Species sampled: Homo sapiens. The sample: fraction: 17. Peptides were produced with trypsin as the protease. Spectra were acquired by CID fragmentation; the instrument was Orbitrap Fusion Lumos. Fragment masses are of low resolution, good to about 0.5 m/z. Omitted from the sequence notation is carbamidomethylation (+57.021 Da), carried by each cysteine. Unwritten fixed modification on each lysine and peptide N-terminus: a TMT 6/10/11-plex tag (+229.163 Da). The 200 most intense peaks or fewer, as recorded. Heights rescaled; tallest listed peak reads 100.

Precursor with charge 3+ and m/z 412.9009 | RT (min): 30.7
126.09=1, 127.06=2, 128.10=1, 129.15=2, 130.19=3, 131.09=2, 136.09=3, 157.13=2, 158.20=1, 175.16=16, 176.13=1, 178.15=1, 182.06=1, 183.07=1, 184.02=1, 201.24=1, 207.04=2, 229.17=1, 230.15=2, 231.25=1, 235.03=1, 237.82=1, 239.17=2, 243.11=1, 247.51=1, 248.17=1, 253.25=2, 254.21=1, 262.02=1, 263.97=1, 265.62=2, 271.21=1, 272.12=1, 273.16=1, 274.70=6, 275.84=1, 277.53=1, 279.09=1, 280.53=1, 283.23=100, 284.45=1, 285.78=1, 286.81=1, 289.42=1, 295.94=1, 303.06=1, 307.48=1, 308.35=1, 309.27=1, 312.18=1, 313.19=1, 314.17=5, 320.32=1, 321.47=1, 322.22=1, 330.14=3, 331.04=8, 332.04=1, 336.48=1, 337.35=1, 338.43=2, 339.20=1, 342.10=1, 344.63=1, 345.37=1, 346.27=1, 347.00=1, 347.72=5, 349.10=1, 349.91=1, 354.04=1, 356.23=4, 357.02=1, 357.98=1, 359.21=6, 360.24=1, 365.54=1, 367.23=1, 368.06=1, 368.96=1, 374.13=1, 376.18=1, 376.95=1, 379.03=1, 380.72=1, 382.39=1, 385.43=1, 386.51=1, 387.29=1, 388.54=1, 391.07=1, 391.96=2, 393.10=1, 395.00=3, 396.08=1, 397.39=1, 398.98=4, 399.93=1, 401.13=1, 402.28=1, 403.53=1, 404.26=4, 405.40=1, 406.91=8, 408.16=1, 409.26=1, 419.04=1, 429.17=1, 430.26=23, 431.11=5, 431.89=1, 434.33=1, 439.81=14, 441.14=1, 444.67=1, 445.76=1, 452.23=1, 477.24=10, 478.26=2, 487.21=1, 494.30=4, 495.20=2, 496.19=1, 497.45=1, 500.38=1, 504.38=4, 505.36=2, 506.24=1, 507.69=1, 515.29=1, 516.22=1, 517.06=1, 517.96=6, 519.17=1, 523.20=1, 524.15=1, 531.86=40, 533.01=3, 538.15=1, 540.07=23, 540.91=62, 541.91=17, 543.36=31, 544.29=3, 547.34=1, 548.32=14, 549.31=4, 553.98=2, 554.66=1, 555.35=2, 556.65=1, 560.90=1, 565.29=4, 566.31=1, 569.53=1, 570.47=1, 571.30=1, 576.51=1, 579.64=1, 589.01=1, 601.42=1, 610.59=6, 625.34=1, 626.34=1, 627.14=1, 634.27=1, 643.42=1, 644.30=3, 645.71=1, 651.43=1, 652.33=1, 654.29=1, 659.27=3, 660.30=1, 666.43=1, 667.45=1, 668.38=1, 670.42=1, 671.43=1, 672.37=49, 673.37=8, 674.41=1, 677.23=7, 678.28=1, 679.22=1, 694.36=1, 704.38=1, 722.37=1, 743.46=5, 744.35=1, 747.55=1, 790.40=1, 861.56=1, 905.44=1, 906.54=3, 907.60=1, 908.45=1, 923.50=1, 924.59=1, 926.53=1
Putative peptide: EALEAYRR - confident
Chemical formula: C51[13C]4H90N15[15N]O16; Precursor mass error: -1.3 ppm; Bond coverage: 7 of 7; Taxon: Homo sapiens; Residues whose order the peaks leave open: none
Peak assignments:
ion	m/z
y4^2+	283.23
b4	672.37
b7^2+	531.86
b3	543.36
b2	430.26
y1	175.16
y7^2+	439.81
y4-NH3	548.32
y3-NH3	477.24
y2 or a1	331.04
prec-H2O^3+	406.91
b4 13C	673.37
b1	359.21
b2 13C	431.11
y5^2+	347.72
b5	743.46
y2-NH3	314.17
y3	494.30
y4-NH3 13C	549.31
y6^2+	404.26
y4	565.29
b6	906.54
b3 13C	544.29
imm. Y	136.09
y3 13C	495.20
y3-NH3 13C	478.26
b6 13C	907.60
b5 13C	744.35
y4 13C	566.31
b1 13C	360.24